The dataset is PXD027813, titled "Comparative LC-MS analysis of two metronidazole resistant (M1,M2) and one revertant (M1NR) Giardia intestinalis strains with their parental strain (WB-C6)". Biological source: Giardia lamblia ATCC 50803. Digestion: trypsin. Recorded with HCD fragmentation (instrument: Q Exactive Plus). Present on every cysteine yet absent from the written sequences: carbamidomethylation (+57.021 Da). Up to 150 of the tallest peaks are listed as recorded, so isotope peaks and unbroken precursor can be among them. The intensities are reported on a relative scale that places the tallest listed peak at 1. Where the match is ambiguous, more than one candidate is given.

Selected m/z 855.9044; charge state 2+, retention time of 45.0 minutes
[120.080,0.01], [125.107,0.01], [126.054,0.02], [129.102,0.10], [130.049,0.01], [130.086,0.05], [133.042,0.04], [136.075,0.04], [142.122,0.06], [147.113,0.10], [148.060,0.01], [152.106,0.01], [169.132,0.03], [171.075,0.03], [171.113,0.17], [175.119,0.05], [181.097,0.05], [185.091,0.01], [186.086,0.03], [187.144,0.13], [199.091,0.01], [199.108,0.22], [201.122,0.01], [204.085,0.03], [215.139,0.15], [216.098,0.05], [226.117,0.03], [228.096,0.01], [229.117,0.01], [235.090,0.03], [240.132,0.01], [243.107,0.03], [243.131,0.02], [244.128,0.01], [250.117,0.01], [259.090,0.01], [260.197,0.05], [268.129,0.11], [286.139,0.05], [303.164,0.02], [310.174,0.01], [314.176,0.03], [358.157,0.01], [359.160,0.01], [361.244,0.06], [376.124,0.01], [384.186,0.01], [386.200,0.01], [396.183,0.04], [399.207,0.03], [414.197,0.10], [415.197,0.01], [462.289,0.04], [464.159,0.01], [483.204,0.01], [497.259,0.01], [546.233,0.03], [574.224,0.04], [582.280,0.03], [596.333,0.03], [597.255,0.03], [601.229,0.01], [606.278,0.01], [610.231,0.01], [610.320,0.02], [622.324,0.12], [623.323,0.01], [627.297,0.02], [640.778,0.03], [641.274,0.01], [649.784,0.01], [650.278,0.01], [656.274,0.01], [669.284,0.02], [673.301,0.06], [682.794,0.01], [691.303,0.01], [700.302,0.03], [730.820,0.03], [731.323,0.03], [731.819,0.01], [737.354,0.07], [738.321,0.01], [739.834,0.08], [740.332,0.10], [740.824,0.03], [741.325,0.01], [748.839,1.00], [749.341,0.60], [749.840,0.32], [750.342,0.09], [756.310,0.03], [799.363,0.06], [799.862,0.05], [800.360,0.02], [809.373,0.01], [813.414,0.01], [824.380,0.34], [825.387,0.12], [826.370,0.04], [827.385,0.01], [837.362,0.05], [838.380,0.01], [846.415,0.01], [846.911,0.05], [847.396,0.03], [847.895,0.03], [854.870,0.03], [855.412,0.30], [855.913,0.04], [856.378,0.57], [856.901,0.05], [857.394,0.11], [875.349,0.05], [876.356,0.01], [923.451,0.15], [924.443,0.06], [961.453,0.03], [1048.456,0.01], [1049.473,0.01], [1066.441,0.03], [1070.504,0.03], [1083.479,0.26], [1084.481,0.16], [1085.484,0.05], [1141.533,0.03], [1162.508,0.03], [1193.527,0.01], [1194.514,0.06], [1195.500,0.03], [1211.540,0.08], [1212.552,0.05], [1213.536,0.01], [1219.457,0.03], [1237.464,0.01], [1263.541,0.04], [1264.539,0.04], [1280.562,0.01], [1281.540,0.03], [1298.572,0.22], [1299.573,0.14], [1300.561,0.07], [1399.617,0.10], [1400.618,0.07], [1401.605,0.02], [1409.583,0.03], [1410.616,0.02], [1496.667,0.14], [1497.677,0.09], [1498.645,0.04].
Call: LTPTSQCVSDCTTLK (99%)
Mods: only the fixed ones | Formula: C69H119N19O27S2 | Calculated mass: 1709.7964 Da | Precursor error: -1.3 ppm | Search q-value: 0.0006 | Neutral mass: 1709.794 Da | Peptide ends: one end was not made by the enzyme
Fragment annotation: 129.102 y1-H2O, 130.086 y1-NH3, 133.042 C(cam) immonium, 147.113 y1, 171.113 internal TP-CO, 181.097 internal TP-H2O, 187.144 a2, 199.108 internal TP, 215.139 b2, 216.098 internal SQ, 260.197 y2, 268.129 internal PTS-H2O, 286.139 internal PTS, 361.244 y3, 414.197 internal PTSQ, 415.197 internal PTSQ 13C, 462.289 y4, 574.224 internal PTSQC, 606.278 y10^2+, 610.320 b6-H2O, 622.324 y5, 623.323 y5 13C, 640.778 y11-H2O^2+, 641.274 y11-H2O^2+ 13C, 649.784 y11^2+, 673.301 internal PTSQCV, 691.303 y12-H2O^2+, 737.354 y6, 739.834 y13-H2O^2+, 740.332 y13-NH3^2+, 748.839 y13^2+, 749.341 y13^2+ 13C, 749.840 y13^2+ 13C2, 750.342 y13^2+ 13C3, 799.363 y14^2+, 799.862 y14^2+ 13C, 800.360 y14^2+ 13C2, 824.380 y7, 825.387 y7 13C, 847.396 p-NH3^2+, 847.895 p-NH3^2+ 13C, 923.451 y8, 1083.479 y9, 1084.481 y9 13C, 1085.484 y9 13C2, 1193.527 y10-H2O, 1194.514 y10-NH3, 1211.540 y10, 1212.552 y10 13C, 1280.562 y11-H2O, 1281.540 y11-NH3, 1298.572 y11, 1299.573 y11 13C, 1399.617 y12, 1400.618 y12 13C, 1496.667 y13, 1497.677 y13 13C